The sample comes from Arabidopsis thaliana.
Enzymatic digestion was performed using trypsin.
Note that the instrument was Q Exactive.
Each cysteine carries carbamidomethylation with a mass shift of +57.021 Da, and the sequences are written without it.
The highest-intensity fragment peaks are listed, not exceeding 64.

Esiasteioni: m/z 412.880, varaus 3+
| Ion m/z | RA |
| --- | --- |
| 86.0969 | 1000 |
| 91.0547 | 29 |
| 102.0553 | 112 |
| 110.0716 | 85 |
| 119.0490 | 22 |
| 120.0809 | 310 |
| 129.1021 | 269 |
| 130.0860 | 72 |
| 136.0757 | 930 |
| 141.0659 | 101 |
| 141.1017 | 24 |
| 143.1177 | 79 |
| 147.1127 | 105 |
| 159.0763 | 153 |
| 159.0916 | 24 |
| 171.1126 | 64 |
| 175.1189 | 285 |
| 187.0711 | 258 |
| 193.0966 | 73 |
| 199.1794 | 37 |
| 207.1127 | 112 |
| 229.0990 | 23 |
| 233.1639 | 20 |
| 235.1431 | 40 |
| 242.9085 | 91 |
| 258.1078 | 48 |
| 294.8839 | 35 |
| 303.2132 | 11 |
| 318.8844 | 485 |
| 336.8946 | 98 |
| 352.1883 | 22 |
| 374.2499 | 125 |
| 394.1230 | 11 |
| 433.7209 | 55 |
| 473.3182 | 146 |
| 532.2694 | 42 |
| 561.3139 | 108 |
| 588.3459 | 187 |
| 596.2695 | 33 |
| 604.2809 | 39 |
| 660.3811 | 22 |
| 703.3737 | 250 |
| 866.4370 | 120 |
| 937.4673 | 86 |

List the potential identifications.
LGEAYDDVAKR
Assignment confidence: 0.99
Also possible: none

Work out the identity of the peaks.
86.0969 L/I immonium, 102.0553 E immonium, 136.0757 Y immonium, 143.1177 a2, 159.0763 int. GE-CO, 171.1126 b2, 175.1189 y1, 187.0711 int. GE, 258.1078 int. GEA, 303.2132 y2, 352.1883 y6++, 374.2499 y3, 394.1230 int. YDD, 433.7209 y7++, 473.3182 y4, 588.3459 y5, 703.3737 y6, 866.4370 y7, 937.4673 y8

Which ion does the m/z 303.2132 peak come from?
The signal at m/z 303.2132 corresponds to y2, namely the last 2 residues (KR), charge 1+.

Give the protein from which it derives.
AP-5 complex subunit zeta-1 (At3g15160, Q8H1F1), residues 378 to 388; number of other genes with the same peptide: 3.

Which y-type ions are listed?
y1, y2, y3, y4, y5, y6, y7 and y8.